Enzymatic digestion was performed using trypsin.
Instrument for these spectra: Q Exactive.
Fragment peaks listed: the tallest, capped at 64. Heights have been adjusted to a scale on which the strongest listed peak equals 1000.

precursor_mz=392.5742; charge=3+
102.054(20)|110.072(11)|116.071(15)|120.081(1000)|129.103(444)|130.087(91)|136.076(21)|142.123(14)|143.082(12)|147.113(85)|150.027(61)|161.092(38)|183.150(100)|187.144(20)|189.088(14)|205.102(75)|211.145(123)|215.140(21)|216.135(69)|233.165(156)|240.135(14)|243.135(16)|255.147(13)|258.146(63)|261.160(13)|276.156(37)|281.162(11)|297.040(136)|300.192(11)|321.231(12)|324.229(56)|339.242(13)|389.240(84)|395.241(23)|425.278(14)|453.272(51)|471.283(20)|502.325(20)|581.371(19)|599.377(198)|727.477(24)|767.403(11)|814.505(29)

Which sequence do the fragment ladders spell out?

Converting the precursor at m/z 392.5742 (3+) to neutral mass gives 1174.701 Da.

Series: y; read from: C-terminus; start: water plus a proton (19.018):
y1 147.113: +128.095 = K
y2 276.156: +129.043 = E
y3 389.240: +113.084 = L/I
y4 502.325: +113.085 = L/I
y5 599.377: +97.052 = P
y6 727.477: +128.100 = K
y7 814.505: +87.028 = S
Spacing between the final y ion and MH+: 361.20 = an open gap

These steps get as far as [361.20 Da]SKPLLEK, leaving the gaps open. I and L are not distinguished.

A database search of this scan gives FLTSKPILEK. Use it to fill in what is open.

- FLT: calculated 361.200, observed 361.20
The peptide's calculated mass is 1174.696 Da.

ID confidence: very strong
Annotation:
imm E: 102.054
imm F: 120.081
y1-H2O: 129.103
y1-NH3: 130.087
y1: 147.113
internal TS-CO: 161.092
internal PI-CO: 183.150
internal LT-CO: 187.144
internal TS: 189.088
internal PI: 211.145
internal LT: 215.140
internal SK: 216.135
a2: 233.165
internal LE: 243.135
y2-H2O: 258.146
b2: 261.160
y2: 276.156
y5++: 300.192
internal PIL: 324.229
internal KPI: 339.242
y3: 389.240
internal PILE: 453.272
y4: 502.325
y5-H2O: 581.371
y5: 599.377
y6: 727.477
y7: 814.505